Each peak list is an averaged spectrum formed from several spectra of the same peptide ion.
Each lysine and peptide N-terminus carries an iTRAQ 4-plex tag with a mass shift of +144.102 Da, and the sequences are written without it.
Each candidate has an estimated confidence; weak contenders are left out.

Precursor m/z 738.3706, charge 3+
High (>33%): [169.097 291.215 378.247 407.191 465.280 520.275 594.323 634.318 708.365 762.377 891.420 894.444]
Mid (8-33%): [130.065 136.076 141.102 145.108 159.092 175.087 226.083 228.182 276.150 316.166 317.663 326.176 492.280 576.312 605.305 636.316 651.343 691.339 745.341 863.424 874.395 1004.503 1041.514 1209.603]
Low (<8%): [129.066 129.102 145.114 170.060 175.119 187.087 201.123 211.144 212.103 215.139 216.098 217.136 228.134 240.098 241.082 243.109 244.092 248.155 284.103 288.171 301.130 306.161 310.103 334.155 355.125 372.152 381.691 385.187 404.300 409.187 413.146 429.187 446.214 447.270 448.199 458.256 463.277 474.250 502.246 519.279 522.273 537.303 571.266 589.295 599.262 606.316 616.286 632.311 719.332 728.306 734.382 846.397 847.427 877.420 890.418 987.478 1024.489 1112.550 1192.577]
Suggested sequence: MMINQEIPAFWNESSK (near certain)
Mods: only the fixed ones
Elemental formula: C93[13C]6H153N23[15N]2O28S2
Order not fixed by the main ion series: none
Labelled peaks:
891.420 → b(6)
465.280 → y(3)
520.275 → b(3)
291.215 → y(1)
708.365 → y(5)
634.318 → b(4)
407.191 → b(2)
762.377 → b(5)
169.097 → int. PA
378.247 → y(2)
594.323 → y(4)
894.444 → y(6)
159.092 → W immonium
1209.603 → y(9)
605.305 → y(9)++
141.102 → int. PA-CO
1004.503 → b(7)
316.166 → int. PAF
145.108 → intact tag
276.150 → b(1)
492.280 → a(3)
576.312 → y(4)-H2O
1041.514 → y(7)
874.395 → b(6)-NH3
226.083 → int. NE-H2O
691.339 → y(5)-NH3
863.424 → a(6)
745.341 → int. PAFWNE
606.316 → a(4)
306.161 → int. FW-CO
334.155 → int. FW
734.382 → a(5)
243.109 → int. NQ
228.134 → int. IN
1112.550 → y(8)
877.420 → y(6)-NH3
502.246 → int. PAFW
616.286 → int. PAFWN
248.155 → a(1)
301.130 → int. WN
244.092 → int. NE
372.152 → int. NQE
447.270 → y(3)-H2O
216.098 → int. NE-CO
1192.577 → y(9)-NH3
987.478 → b(7)-NH3
847.427 → y(13)++
211.144 → int. IP
448.199 → int. FWN
1024.489 → y(7)-NH3

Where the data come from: Origin (species): Plasmodium falciparum. Frag. method: HCD.